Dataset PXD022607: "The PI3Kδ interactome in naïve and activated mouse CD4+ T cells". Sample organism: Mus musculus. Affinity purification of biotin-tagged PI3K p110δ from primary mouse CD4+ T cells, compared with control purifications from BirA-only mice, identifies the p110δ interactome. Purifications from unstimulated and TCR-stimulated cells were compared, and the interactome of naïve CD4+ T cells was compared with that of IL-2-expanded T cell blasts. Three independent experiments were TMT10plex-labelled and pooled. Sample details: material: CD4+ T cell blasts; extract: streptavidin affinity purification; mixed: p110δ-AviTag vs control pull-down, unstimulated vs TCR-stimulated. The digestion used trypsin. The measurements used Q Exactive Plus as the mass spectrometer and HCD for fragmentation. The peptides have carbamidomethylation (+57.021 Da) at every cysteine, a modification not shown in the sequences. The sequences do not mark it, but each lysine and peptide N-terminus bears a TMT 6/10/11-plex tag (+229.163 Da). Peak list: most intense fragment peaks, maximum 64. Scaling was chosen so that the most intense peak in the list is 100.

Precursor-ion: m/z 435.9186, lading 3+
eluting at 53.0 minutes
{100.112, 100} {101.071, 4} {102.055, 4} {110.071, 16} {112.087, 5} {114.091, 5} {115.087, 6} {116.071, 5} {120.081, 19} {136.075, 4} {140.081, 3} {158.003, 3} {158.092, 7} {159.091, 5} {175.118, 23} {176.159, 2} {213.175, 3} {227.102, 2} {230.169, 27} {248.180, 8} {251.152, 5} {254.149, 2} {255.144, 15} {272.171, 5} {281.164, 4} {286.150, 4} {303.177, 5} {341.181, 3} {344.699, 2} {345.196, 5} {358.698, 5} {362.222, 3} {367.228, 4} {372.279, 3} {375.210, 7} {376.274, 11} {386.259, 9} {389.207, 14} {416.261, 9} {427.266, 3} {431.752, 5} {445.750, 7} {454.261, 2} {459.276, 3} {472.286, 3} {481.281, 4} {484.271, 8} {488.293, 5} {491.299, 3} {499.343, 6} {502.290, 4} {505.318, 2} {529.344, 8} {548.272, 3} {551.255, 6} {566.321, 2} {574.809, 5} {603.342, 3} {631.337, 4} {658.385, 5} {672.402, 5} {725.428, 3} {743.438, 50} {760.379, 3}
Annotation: {"175.12": "y1", "303.18": "y2", "416.26": "y3", "529.34": "y4", "658.39": "y5", "481.28": "y7++", "345.20": "b1", "251.15": "b2++", "389.21": "b4++", "445.75": "b5++", "502.29": "b6++", "566.32": "b7++", "158.09": "y1-NH3", "286.15": "y2-NH3", "484.27": "b2-NH3", "631.34": "b3-NH3", "760.38": "b4-NH3", "101.07": "imm. Q", "102.06": "imm. E", "112.09": "imm. R-NH3", "120.08": "imm. F", "230.17": "tag ion"}
First choice: DRFELLQR - almost certain
Mods: only the fixed ones; Precursor mass error: -4.9 ppm; Bonds covered: 7 of 7